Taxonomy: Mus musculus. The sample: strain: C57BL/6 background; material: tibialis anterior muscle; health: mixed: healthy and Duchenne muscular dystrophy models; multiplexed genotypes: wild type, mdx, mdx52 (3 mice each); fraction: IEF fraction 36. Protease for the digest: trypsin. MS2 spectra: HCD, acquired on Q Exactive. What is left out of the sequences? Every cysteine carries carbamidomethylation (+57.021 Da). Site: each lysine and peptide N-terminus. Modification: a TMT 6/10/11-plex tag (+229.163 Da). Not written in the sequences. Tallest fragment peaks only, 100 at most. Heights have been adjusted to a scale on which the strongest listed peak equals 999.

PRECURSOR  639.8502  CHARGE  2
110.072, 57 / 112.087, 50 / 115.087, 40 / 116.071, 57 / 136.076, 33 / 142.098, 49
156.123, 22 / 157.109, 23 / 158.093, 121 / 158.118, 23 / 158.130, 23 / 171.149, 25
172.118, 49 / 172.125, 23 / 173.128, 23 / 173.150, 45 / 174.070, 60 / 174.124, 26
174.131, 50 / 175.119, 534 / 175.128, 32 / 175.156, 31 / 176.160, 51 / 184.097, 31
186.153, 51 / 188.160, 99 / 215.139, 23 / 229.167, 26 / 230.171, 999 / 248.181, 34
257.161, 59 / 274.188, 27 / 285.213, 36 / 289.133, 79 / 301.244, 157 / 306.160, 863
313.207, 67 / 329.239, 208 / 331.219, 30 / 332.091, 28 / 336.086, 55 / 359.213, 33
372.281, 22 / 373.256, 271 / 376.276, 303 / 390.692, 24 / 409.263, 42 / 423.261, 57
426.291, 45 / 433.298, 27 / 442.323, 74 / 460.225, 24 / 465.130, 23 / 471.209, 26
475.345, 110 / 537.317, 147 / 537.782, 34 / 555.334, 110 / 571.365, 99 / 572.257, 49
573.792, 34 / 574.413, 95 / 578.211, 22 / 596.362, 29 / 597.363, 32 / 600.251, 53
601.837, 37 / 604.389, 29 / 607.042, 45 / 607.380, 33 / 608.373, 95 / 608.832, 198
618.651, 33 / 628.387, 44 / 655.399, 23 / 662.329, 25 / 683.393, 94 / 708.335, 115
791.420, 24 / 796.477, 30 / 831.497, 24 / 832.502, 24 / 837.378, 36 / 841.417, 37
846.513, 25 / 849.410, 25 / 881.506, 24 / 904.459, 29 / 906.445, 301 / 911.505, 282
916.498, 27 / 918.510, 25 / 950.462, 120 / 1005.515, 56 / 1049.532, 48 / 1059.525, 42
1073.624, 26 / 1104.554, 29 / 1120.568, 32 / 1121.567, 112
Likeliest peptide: VLEGM[Dioxidation]DVVR (high)
Mods: dioxidation on M5
Molecular formula: C51[13C]4H96N13[15N]O18S
Error: +0.5 ppm
Share of listed intensity explained: 41%
Protein: Peptidyl-prolyl cis-trans isomerase B (Ppib, P24369)
Position in protein: 172-180
Species: Mus musculus
Fragment assignments: 175.12 (y(1) +R), 274.19 (y(2) +V), 373.26 (y(3) +V), 708.34 (y(6) +GM[Dioxidation]D), 837.38 (y(7) +E), 950.46 (y(8) +L), 329.24 (b(1) +V), 442.32 (b(2) +L), 571.37 (b(3) +E), 628.39 (b(4) +G), 791.42 (b(5) +M[Dioxidation]), 906.45 (b(6) +D), 1005.52 (b(7) +V), 157.11 (y(1)-H2O), 158.09 (y(1)-NH3), 257.16 (y(2)-NH3), 301.24 (a(1)), 336.09 (GM[Dioxidation]D internal), 465.13 (EGM[Dioxidation]D internal), 112.09 (R-NH3 immonium), 230.17 (tag ion)